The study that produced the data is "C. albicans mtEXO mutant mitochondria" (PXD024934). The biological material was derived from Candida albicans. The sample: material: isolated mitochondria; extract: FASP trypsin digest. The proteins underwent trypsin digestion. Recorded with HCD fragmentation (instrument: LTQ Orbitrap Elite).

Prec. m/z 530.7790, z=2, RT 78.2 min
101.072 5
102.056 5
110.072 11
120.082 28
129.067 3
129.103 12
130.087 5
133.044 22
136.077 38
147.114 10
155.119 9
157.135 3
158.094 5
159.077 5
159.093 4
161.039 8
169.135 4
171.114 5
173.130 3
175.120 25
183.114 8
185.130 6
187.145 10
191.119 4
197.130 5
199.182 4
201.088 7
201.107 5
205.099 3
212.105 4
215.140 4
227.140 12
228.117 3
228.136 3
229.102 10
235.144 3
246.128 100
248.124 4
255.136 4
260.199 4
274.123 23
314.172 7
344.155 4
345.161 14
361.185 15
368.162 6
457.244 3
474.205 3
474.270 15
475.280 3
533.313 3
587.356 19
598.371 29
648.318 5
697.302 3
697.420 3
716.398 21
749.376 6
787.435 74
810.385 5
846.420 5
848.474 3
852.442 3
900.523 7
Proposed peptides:
#1 C[Carbamidomethyl]LAELIGER (0.99)
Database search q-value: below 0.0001
Protein's organism: Candida albicans
Residues whose order the peaks leave open: G7-E8
Fragment matches:
| m/z | ion |
|---|---|
| 102.056 | immonium E |
| 133.044 | a1 |
| 157.135 | int LA-CO |
| 158.094 | y1-NH3 |
| 171.114 | int IG |
| 175.120 | y1 |
| 185.130 | int LA |
| 201.088 | int AE |
| 246.128 | a2 |
| 274.123 | b2 |
| 314.172 | int LAE |
| 344.155 | y3-NH3 |
| 345.161 | b3 |
| 361.185 | y3 |
| 457.244 | y4-NH3 |
| 474.205 | b4 |
| 474.270 | y4 |
| 587.356 | y5 |
| 716.398 | y6 |
| 787.435 | y7 |
| 900.523 | y8 |